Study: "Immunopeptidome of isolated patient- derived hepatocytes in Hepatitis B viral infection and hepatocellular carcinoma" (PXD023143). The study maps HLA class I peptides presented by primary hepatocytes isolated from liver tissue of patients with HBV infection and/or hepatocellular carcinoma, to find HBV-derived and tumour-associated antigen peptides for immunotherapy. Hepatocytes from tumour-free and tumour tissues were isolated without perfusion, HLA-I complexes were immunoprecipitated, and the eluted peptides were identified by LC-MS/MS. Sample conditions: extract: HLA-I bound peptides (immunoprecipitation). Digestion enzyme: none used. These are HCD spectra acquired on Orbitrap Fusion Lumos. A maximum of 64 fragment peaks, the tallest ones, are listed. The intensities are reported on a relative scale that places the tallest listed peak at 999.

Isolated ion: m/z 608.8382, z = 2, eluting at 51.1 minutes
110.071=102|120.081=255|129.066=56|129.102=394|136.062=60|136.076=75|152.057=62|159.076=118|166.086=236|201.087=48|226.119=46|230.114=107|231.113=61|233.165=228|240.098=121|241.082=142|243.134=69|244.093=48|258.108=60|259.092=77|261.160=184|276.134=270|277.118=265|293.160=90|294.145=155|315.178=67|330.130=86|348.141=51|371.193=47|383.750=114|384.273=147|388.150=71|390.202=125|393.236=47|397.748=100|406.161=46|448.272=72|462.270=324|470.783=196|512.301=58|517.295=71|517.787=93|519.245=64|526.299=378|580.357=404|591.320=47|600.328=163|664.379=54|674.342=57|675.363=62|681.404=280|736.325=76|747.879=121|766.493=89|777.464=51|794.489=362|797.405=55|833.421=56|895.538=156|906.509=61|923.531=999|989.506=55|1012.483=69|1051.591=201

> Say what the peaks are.
120.081: immonium F, 166.086: y1, 201.087: int(AE), 230.114: int(EQ-CO), 240.098: int(EQ-H2O), 243.134: int(EL), 258.108: int(EQ), 276.134: y2-H2O, 277.118: y2-NH3, 294.145: y2, 371.193: int(LEQ), 384.273: b3, 397.748: b7 2+, 406.161: y3-NH3, 462.270: b8 2+, 517.295: b9-H2O 2+, 517.787: b9-NH3 2+, 519.245: y4-NH3, 526.299: b9 2+, 600.328: precursor-NH3 2+, 664.379: b6-NH3, 681.404: b6, 766.493: a7, 777.464: b7-NH3, 794.489: b7, 895.538: a8, 906.509: b8-NH3, 923.531: b8, 989.506: y8, 1051.591: b9

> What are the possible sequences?
* KVRPAELEQF (99%)

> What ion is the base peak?
m/z 923.531: b8, the first 8 residues (KVRPAELE), charge 1+.

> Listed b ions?
b3, b6, b7, b8 and b9.

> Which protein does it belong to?
Band 4.1-like protein 2 (EPB41L2, O43491), residues 458 to 467.

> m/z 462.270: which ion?
The ion b8 2+ gives the peak at m/z 462.270; it corresponds to the first 8 residues (KVRPAELE), charge 2+.